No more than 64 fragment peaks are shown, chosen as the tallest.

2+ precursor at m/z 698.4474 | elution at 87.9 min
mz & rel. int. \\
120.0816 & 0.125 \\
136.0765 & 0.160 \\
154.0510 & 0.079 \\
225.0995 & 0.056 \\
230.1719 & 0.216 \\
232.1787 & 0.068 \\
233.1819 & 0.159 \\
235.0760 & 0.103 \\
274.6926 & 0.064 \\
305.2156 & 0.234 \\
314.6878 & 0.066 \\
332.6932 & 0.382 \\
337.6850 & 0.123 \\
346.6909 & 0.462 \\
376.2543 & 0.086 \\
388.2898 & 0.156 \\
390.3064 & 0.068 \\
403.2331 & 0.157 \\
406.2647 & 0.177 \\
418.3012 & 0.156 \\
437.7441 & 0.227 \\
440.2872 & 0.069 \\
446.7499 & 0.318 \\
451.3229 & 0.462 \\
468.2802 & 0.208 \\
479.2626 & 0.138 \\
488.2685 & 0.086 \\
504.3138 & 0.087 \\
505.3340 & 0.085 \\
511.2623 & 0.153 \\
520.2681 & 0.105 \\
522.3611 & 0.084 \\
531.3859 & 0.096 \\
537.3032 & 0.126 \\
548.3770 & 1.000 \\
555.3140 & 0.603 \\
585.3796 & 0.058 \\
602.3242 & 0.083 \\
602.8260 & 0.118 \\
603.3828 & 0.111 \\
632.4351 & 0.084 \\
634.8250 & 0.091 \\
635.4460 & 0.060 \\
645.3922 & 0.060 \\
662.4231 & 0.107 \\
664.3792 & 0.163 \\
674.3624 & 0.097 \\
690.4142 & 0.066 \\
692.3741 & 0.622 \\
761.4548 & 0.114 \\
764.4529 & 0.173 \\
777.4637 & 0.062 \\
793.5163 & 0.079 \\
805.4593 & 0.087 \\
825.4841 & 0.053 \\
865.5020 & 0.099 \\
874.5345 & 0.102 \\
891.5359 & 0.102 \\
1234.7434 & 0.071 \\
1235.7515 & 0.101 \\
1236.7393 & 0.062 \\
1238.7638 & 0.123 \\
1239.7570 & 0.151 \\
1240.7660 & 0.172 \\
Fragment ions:
451.3229  y_1
522.3611  y_2
635.4460  y_3
793.5163  y_5
376.2543  b_1
504.3138  b_3
603.3828  b_4
690.4142  b_5
761.4548  b_6
874.5345  b_7
505.3340  y_2-17
305.2156  whole tag
Sequence: (tmtpro)-AGAVSALAK(tmtpro)
Chance of being right: 0.90
Other contenders: none in contention
Mods: a TMTpro tag on the N-terminus and a TMTpro tag on K9
Precursor error: +4.3 ppm
Cleavages seen: 7 of 8
From protein: Coatomer subunit gamma-1 (Copg1, Q9QZE5)
Position in protein: 489-497
Species: Mus musculus
Probable second peptide in the scan: (tmtpro)-YSHISM(ox)LDYNPK(tmtpro), charge 3, m/z 698.04; its peaks: y_2 548.3770, b_2 555.3140, y_3 662.4231, b_3 692.3741, b_4 805.4593, y_4 825.4841

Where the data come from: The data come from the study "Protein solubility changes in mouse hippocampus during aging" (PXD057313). The sample was taken from Mus musculus. Conditions of this sample: run type: fraction series; material: hippocampus; fraction: 7. enzyme=trypsin. Run on Orbitrap Exploris 480, fragmented with HCD.